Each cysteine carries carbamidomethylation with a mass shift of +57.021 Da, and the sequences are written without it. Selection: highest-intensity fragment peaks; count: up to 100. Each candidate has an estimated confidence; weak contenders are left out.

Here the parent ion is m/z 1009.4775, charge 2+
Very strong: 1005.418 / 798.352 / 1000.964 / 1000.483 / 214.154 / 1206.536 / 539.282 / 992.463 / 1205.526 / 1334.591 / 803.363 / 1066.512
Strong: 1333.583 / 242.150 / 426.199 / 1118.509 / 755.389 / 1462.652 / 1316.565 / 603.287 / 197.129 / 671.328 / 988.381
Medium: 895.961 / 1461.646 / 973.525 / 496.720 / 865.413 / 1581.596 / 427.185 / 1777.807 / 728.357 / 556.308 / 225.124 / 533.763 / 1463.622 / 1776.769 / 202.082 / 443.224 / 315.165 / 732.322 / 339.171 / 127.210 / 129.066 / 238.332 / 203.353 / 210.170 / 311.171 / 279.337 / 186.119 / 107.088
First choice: QISNLQ(+0.98)QSISDAEQRGEN
Conf.: 70%
Other candidates: QISN(+0.98)LQQSISDAEQRGEN 10%; QISNLQQSISDAEQRGEN at M+1 10%
Organism: Homo sapiens
Annotated peaks (top candidate): {"y9": 1005.418, "precursor-17^2+": 1000.964, "precursor-18^2+": 1000.483, "a2": 214.154, "y11 iso1": 1206.536, "b5-17": 539.282, "y11": 1205.526, "y12 iso1": 1334.591, "y7": 803.363, "y12": 1333.583, "b2": 242.150, "b4-17": 426.199, "y10": 1118.509, "y13": 1462.652, "y12-17": 1316.565, "y5": 603.287, "y9-17": 988.381, "b5": 556.308, "b2-17": 225.124, "y16": 1776.769, "int(SN)": 202.082, "b4": 443.224, "int(ISN)": 315.165, "y6": 732.322, "b3-18": 311.171}

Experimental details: The sample comes from Homo sapiens. Experimental condition: method: Q Exactive, LC-MS/MS. Dissociation method: HCD.